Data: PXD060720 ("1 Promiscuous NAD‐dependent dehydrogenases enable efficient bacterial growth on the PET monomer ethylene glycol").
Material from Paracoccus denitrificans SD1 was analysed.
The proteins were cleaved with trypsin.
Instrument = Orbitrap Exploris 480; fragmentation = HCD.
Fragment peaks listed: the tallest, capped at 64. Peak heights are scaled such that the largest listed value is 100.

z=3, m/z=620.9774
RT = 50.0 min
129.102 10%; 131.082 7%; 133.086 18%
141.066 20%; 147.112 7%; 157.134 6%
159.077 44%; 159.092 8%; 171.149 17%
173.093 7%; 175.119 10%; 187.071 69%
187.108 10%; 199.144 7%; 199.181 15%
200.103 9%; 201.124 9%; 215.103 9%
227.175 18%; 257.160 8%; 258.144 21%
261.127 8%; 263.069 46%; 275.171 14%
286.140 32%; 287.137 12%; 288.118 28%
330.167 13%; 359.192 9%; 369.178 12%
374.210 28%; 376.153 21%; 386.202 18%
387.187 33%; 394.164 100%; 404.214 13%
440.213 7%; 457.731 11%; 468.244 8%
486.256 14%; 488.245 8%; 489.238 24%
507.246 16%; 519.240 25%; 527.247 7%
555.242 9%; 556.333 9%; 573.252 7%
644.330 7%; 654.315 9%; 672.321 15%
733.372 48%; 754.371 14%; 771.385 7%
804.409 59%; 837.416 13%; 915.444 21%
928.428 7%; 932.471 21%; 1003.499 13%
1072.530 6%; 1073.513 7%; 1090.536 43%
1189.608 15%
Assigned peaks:
129.102 → y1-H2O
147.112 → y1
159.077 → a2
171.149 → int(VV-CO)
173.093 → int(TA)
187.071 → b2
187.108 → int(VS)
199.144 → int(VV)
200.103 → int(AQ)
201.124 → int(VT)
215.103 → int(DV)
257.160 → y2-H2O
258.144 → a3
275.171 → y2
286.140 → b3
287.137 → int(SAQ)
288.118 → int(TAD)
330.167 → int(EVT)
359.192 → a4
369.178 → b4-H2O
386.202 → y3-H2O
387.187 → b4
404.214 → y3
440.213 → b5-H2O
457.731 → y8-H2O++
519.240 → y4
555.242 → b6-H2O
573.252 → b6
654.315 → b7-H2O
672.321 → b7
733.372 → y6
771.385 → b8
804.409 → y7
915.444 → y8-NH3
932.471 → y8
1003.499 → y9
1072.530 → y10-H2O
1073.513 → y10-NH3
1090.536 → y10
1189.608 → y11
First choice: GEVTADVVSAQALTDEQK
P(correct): 99%
Runners-up: n/a
Monoisotopic mass: 1859.9113 Da
Mass error: -0.5 ppm
Intensity explained: 63%
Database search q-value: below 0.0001
Species: Paracoccus denitrificans
Neutral mass: 1859.910 Da
Stretches of unproven order: G1-E2, A5-D6, L13-T14